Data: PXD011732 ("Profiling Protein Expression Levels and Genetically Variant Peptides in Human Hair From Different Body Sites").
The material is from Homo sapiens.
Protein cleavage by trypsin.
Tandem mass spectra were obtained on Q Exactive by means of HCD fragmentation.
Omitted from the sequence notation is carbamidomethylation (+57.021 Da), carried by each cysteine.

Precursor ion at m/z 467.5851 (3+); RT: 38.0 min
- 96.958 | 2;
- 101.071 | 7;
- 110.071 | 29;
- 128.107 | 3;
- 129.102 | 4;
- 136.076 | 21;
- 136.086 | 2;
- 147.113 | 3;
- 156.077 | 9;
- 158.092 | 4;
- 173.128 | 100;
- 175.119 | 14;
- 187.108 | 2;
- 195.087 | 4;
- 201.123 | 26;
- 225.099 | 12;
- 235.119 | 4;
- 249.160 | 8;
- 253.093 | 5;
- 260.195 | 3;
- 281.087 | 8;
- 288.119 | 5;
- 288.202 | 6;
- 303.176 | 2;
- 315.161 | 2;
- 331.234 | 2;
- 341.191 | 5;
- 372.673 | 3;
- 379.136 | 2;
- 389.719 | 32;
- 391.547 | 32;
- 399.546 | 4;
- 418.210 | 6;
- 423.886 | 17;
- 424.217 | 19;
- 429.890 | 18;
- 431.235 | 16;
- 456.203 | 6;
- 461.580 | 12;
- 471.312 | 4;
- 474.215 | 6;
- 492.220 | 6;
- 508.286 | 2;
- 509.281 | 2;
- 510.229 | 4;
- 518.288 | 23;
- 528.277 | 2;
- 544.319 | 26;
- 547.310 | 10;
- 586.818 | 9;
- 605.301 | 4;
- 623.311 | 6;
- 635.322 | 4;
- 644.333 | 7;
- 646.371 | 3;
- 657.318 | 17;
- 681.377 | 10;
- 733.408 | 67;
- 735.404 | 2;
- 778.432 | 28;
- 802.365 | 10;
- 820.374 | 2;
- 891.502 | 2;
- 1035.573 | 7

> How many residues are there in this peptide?
It has 12 residues.

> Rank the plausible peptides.
IN[Deamidated]HGSLPHLQQR
Confidence in the match: 99%

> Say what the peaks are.
391.547 -> y10+++ | 389.719 -> y6++ | 110.071 -> imm. H | 778.432 -> y6+ | 201.123 -> a2+ | 544.319 -> y4+ | 518.288 -> y9++ | 429.890 -> y11+++ | 431.235 -> y3+ | 175.119 -> y1+ | 461.580 -> precursor-H2O+++ | 681.377 -> y5+ | 586.818 -> y10++ | 644.333 -> y11++ | 101.071 -> imm. Q | 1035.573 -> y9+ | 492.220 -> b5-H2O+ | 623.311 -> b6+ | 341.191 -> y5++ | 635.322 -> y11-H2O++ | 510.229 -> b5+ | 158.092 -> y1-NH3+ | 605.301 -> b6-H2O+ | 509.281 -> y9-H2O++ | 303.176 -> y2+ | 891.502 -> y7+